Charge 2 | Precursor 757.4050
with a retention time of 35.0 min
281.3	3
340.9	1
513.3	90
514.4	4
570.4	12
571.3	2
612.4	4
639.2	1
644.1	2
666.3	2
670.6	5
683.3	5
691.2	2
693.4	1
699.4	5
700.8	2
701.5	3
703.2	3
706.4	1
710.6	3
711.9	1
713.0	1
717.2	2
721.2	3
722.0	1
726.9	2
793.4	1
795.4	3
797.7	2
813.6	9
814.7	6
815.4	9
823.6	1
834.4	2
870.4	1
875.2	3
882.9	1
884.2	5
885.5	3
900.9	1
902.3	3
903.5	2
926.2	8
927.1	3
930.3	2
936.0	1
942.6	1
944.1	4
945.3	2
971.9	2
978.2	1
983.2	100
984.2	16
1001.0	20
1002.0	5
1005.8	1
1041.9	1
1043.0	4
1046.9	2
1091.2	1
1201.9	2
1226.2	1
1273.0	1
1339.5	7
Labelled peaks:
- 513.3: y4
- 612.4: y5
- 699.4: y6
- 813.6: y8
- 701.5: b7
- 815.4: b9
- 902.3: b10
- 1339.5: b14
- 795.4: y8-H2O
- 683.3: b7-H2O
- 514.4: y4 13C
- 814.7: y8 13C
Peptide matches:
  (cam)-AIASATEGGSVPQIR (70%)
Observed mass: 1512.795 Da

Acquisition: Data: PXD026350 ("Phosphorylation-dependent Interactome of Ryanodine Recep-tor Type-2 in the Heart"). Origin (species): Mus musculus. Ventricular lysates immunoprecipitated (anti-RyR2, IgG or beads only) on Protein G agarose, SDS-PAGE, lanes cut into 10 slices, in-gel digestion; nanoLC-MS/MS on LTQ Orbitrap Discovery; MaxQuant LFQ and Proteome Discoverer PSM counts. Recorded for this sample: material: heart ventricle lysate. The proteins were cleaved with trypsin. The instrument in this experiment was LTQ Orbitrap Discovery; ions were fragmented by CID. Fragment tolerance: 0.5 m/z.